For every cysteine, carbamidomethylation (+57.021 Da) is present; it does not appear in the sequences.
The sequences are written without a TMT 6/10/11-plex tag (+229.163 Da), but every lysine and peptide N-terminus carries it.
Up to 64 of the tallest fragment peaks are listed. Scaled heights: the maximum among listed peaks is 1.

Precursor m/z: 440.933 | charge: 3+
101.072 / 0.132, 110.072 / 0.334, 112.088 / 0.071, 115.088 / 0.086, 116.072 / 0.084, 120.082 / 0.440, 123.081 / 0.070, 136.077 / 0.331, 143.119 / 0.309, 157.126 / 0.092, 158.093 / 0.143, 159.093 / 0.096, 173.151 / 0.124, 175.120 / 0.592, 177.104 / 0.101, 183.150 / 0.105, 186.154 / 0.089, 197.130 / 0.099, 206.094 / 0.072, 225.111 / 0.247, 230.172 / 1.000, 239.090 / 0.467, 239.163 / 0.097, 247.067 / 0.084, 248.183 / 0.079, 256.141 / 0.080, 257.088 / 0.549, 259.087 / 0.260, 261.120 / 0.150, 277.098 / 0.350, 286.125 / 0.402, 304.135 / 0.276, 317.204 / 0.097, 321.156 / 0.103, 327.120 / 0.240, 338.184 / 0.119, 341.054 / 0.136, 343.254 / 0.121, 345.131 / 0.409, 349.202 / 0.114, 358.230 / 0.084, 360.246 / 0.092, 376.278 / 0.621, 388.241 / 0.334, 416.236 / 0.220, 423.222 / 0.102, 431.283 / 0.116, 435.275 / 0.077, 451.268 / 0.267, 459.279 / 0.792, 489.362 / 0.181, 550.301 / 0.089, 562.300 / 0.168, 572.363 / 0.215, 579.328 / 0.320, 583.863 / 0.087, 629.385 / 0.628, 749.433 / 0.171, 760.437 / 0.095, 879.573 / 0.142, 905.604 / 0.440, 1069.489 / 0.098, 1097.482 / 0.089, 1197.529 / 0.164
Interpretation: SAALGLQLYR
Estimated confidence: high, 99%
Modifications: only the fixed ones; Calculated monoisotopic mass: 1319.7764 Da; Cleavages seen: 9 of 9
Peaks accounted for: 175.12 is y1 | 338.18 is y2 | 451.27 is y3 | 579.33 is y4 | 749.43 is y6 | 317.20 is b1 | 388.24 is b2 | 459.28 is b3 | 572.36 is b4 | 629.39 is b5 | 158.09 is y1-NH3 | 321.16 is y2-NH3 | 562.30 is y4-NH3 | 360.25 is a2 | 431.28 is a3 | 101.07 is immonium Q | 112.09 is immonium R-NH3 | 136.08 is immonium Y | 230.17 is intact tag

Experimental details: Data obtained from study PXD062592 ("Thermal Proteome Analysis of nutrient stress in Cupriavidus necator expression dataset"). The biological source of the sample is Cupriavidus necator H16. Sample details: strain: H16; material: cells. Peptides were generated by digestion with trypsin. For these measurements the instrument was Q Exactive. These are deconvoluted peaks, so an ion of higher charge, the precursor included, can appear at its 1+ m/z.